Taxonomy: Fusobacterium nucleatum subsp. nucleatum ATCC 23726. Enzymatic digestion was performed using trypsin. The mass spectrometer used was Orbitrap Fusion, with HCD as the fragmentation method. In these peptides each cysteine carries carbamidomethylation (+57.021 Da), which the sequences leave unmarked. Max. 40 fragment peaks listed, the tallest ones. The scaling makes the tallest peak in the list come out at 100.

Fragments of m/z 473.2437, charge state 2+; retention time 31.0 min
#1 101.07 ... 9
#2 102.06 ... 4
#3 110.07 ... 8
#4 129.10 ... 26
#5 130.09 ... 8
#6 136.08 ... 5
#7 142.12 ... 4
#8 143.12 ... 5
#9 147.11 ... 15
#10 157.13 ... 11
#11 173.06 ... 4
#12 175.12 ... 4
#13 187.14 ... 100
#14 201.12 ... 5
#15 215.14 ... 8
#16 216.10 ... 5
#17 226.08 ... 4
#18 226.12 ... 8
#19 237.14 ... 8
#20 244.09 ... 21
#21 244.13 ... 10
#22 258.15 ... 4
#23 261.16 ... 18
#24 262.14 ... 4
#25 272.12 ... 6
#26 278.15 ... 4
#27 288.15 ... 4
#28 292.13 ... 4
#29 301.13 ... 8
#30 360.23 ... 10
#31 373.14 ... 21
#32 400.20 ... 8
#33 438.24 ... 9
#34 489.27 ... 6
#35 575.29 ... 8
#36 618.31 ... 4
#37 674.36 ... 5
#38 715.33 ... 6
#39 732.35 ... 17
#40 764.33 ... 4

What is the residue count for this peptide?
The peptide is 8 residues long.

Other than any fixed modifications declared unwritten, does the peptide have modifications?
Yes. To report: deamidation on N1.

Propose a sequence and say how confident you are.
N(+0.98)GVVHYQK
Posterior probability: 98%

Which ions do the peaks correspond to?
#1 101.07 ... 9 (imm. Q)
#2 102.06 ... 4 (unknown)
#3 110.07 ... 8 (imm. H)
#4 129.10 ... 26 (y1-H2O)
#5 130.09 ... 8 (y1-NH3)
#6 136.08 ... 5 (imm. Y)
#7 142.12 ... 4 (unknown)
#8 143.12 ... 5 (unknown)
#9 147.11 ... 15 (y1)
#10 157.13 ... 11 (unknown)
#11 173.06 ... 4 (b2)
#12 175.12 ... 4 (unknown)
#13 187.14 ... 100 (unknown)
#14 201.12 ... 5 (unknown)
#15 215.14 ... 8 (unknown)
#16 216.10 ... 5 (unknown)
#17 226.08 ... 4 (unknown)
#18 226.12 ... 8 (unknown)
#19 237.14 ... 8 (unknown)
#20 244.09 ... 21 (unknown)
#21 244.13 ... 10 (a3)
#22 258.15 ... 4 (y2-NH3)
#23 261.16 ... 18 (unknown)
#24 262.14 ... 4 (unknown)
#25 272.12 ... 6 (b3)
#26 278.15 ... 4 (unknown)
#27 288.15 ... 4 (y4(2+))
#28 292.13 ... 4 (unknown)
#29 301.13 ... 8 (unknown)
#30 360.23 ... 10 (unknown)
#31 373.14 ... 21 (unknown)
#32 400.20 ... 8 (VHY internal)
#33 438.24 ... 9 (y3)
#34 489.27 ... 6 (unknown)
#35 575.29 ... 8 (y4)
#36 618.31 ... 4 (unknown)
#37 674.36 ... 5 (y5)
#38 715.33 ... 6 (unknown)
#39 732.35 ... 17 (unknown)
#40 764.33 ... 4 (unknown)

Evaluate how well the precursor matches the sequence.
Against the calculated m/z of 473.2431, the error is +1.3 ppm.

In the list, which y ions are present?
y1, y3, y4 and y5.

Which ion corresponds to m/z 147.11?
m/z 147.11, ion y1, the last residue (K), charge 1+.

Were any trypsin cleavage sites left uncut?
None present.